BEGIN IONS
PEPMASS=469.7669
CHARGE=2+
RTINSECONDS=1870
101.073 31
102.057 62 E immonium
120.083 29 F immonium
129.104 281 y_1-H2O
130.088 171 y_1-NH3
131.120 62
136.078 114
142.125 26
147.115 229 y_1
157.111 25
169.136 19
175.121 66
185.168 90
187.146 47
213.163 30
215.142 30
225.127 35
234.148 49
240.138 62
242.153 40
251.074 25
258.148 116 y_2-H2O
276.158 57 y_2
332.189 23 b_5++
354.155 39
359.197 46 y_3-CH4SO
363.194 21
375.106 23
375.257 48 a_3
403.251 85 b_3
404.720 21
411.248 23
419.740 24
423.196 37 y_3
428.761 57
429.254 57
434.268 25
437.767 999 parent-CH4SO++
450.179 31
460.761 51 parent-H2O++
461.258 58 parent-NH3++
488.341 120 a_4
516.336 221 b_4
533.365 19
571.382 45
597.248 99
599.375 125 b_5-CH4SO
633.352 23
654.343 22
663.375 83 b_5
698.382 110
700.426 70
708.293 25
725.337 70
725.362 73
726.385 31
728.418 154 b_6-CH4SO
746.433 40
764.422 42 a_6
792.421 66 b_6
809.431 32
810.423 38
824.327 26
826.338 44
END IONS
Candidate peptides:
- RFVIM(ox)EK	very high, 99%
Mods: oxidation on M5
Elemental formula: C42H71N11O11S
Monoisotopic mass: 937.5055 Da
Share of listed intensity explained: 63%
Cleavages seen: 4 of 6
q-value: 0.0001
Observed mass: 937.519 Da
Order taken from the database: R1-V3

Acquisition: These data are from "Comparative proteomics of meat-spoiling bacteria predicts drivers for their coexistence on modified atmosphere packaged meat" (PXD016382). Sample conditions: material: bacterial cells; medium: meat simulation medium; time: exponential growth phase. The protease used was trypsin. Fragmentation by HCD; spectra measured on Q Exactive HF-X.